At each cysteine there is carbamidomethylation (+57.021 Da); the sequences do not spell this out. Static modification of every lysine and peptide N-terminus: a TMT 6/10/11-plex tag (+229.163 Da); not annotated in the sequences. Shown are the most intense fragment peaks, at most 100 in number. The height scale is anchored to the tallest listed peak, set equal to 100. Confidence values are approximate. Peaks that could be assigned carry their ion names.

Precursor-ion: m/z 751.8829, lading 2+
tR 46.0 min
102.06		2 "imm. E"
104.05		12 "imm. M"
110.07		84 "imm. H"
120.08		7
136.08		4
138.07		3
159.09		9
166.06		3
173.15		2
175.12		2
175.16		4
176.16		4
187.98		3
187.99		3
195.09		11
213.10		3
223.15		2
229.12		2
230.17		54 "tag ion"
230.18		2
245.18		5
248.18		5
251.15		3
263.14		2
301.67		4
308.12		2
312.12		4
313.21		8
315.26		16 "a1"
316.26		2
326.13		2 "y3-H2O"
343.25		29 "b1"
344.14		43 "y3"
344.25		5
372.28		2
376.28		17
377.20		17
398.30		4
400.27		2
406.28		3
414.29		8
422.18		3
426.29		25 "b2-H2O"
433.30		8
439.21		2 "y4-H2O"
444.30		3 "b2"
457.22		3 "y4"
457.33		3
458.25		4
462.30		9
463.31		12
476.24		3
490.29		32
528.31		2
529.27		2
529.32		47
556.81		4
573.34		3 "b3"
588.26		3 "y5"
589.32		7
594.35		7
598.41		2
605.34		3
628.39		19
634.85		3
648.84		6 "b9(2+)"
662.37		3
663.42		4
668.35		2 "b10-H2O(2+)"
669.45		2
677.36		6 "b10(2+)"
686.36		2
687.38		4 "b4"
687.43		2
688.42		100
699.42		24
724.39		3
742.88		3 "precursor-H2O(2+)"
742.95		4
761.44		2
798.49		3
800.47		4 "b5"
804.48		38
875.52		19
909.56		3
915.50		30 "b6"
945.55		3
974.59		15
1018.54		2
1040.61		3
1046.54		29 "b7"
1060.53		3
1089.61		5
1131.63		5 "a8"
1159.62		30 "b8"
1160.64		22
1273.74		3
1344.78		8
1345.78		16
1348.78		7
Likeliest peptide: ITENLDMLHGM [secure]
Mods: only the fixed ones
Molecular formula: C61[13C]4H108N15[15N]O20S2
Explained intensity: 39%
Backbone bonds with an ion: 10 of 10
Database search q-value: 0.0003
Measured neutral mass: 1501.751 Da
Cleavage: one end was not made by the enzyme
Order taken from the database: none

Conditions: This one is from Oceanidesulfovibrio marinus. Sample details: run type: fraction series; strain: CS1; material: cells. The proteins underwent trypsin digestion. Spectra were acquired by HCD fragmentation; the instrument was Q Exactive Plus.